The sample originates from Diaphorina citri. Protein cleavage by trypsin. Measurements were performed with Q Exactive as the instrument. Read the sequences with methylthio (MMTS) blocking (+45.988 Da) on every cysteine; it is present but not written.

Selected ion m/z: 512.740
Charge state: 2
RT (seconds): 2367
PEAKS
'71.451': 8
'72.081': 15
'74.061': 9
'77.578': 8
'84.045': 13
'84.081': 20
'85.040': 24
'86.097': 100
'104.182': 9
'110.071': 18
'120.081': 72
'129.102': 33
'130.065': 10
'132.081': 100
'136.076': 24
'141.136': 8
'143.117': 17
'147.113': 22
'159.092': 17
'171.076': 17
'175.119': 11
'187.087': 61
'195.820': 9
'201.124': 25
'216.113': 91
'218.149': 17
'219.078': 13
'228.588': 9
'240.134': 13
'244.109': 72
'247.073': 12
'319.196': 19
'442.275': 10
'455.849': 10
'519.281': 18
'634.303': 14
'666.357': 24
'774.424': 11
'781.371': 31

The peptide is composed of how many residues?
Peptide length = 9 residues.

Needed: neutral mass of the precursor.
1023.465 Da, which is the difference m/z − 1.00728 multiplied by 2.

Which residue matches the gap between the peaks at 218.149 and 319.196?
The observed gap, 101.047, agrees with the residue mass of threonine (T), 101.048.

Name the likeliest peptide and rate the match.
GWFDEATAK
Estimated confidence: 0.99

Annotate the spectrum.
immonium T = 74.06; immonium E-H2O = 84.05; immonium K-NH3 = 84.08; immonium F = 120.08; y1-H2O+ = 129.10; y1+ = 147.11; immonium W = 159.09; y2-NH3+ = 201.12; a2+ = 216.11; y2+ = 218.15; b2+ = 244.11; y3+ = 319.20; y5+ = 519.28; y6+ = 634.30; y7+ = 781.37

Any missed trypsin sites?
None present.

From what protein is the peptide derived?
Uncharacterized protein LOC103519237 (LOC103519237, A0A1S3DJX7), residues 155 to 163.

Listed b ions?
b2.

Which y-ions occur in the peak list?
y1, y2, y3, y5, y6 and y7.